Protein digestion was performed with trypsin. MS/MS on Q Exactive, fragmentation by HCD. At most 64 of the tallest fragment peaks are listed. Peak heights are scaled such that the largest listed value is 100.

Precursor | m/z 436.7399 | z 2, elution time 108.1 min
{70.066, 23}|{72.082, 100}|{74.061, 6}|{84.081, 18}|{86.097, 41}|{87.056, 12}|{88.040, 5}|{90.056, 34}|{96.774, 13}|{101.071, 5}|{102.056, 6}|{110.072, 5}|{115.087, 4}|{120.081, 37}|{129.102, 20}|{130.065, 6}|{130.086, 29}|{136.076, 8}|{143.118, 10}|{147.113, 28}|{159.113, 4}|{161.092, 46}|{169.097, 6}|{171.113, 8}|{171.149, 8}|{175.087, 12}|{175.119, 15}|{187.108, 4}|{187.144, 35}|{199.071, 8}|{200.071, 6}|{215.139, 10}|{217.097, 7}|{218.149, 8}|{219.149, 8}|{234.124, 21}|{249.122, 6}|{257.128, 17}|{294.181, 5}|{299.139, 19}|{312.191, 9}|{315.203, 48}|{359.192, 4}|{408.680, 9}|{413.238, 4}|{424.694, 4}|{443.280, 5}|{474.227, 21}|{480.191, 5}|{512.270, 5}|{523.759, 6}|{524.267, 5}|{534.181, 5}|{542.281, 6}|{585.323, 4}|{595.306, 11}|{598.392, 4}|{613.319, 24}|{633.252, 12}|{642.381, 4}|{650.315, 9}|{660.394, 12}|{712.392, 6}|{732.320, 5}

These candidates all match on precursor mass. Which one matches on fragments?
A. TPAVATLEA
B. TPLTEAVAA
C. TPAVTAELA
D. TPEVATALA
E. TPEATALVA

Which one? B, TPLTEAVAA. Compare the matched b and y ions: 1 for A, 7 for B, 1 for C, 1 for D and 1 for E.

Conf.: confident, 99%
Ion assignments: 70.066 imm P, 72.082 imm V, 74.061 a1, 86.097 imm L/I, 90.056 y1, 102.056 imm E, 161.092 y2, 171.113 a2, 294.181 b3-18, 312.191 b3, 413.238 b4, 512.270 internal-PLTEA, 524.267 b5-18, 542.281 b5, 585.323 a6, 595.306 b6-18, 613.319 b6, 712.392 b7